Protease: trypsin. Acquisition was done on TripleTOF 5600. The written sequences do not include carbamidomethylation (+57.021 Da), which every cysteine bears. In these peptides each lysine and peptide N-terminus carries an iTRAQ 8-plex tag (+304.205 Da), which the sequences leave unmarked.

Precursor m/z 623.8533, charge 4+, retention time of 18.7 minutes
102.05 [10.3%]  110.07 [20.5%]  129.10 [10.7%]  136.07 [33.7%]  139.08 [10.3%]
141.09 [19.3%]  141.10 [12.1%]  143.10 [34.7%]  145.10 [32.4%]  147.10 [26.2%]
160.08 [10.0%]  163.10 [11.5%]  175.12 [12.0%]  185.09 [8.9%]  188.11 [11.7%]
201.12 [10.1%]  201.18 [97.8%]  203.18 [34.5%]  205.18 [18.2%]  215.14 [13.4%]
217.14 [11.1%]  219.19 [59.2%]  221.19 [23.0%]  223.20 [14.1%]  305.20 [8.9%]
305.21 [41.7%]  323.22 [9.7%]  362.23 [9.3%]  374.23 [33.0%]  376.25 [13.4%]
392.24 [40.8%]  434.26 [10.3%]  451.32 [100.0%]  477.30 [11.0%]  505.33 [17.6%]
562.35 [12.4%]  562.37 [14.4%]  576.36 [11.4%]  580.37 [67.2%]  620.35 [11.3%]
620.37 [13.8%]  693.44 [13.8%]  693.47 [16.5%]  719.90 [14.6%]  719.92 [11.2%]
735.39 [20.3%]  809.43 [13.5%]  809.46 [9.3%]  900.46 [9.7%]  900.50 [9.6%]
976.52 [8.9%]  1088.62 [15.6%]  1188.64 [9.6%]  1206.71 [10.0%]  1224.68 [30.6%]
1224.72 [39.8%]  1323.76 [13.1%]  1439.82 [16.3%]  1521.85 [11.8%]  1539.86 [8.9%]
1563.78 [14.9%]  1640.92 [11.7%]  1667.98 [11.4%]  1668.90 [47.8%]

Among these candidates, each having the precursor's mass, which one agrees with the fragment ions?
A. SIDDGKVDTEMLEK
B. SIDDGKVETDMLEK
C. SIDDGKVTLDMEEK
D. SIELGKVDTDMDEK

Answer: A, SIDDGKVDTEMLEK. The counts of b and y ions that match are 13 for A, 11 for B, 8 for C and 5 for D.

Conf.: 0.99
Annotation:
- y1+, 451.32
- y2+, 580.37
- y3+, 693.44
- b1+, 392.24
- b2+, 505.33
- b3+, 620.35
- b4+, 735.39
- b6+, 1224.72
- b7+, 1323.76
- b8++, 719.90
- b9+, 1539.86
- b10+, 1668.90
- b11++, 900.46
- y2-H2O+, 562.35
- b6-H2O+, 1206.71
- b9-H2O+, 1521.85
- whole tag, 305.21